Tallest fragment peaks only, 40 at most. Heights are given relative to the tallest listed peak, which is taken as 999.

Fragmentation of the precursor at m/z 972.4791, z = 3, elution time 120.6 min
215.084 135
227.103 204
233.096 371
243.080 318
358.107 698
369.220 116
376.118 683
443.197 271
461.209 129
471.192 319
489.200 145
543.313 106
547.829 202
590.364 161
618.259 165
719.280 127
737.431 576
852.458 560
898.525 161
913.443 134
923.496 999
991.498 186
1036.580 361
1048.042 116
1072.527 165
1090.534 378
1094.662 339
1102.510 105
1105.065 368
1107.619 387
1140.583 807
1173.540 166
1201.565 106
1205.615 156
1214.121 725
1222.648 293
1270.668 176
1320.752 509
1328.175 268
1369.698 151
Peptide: EMDLFANLRPAQC(cam)FDALADFSSLKR
Probability: 99%
Could also be: none in contention
Modifications: carbamidomethylation on C13; Theoretical neutral mass: 2914.4106 Da; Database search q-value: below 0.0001; Protein match: 3-isopropylmalate dehydrogenase (leuB, A1AZ60); Species: Paracoccus denitrificans; Neutral mass: 2914.415 Da
Peak identities:
233.096 a2
243.080 b2-H2O
358.107 b3-H2O
369.220 y6++
376.118 b3
461.209 a4
471.192 b4-H2O
489.200 b4
590.364 y5
618.259 b5-H2O
719.280 int. PAQC(cam)FD
737.431 y6
852.458 y7
913.443 y16++
923.496 y8
991.498 y17++
1036.580 y9
1048.042 y18++
1072.527 b9-H2O
1090.534 b9
1105.065 y19++
1107.619 y10
1140.583 y20++
1205.615 y11-NH3
1214.121 y21++
1222.648 y11
1270.668 y22++
1328.175 y23++

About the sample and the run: Biological source: Paracoccus denitrificans PD1222. The sample: strain: PD1222; material: cells; time: mid-exponential phase; extract: SDS lysate, tryptic peptides (SP3). Enzymatic digestion was performed using trypsin. Data were collected on Q Exactive.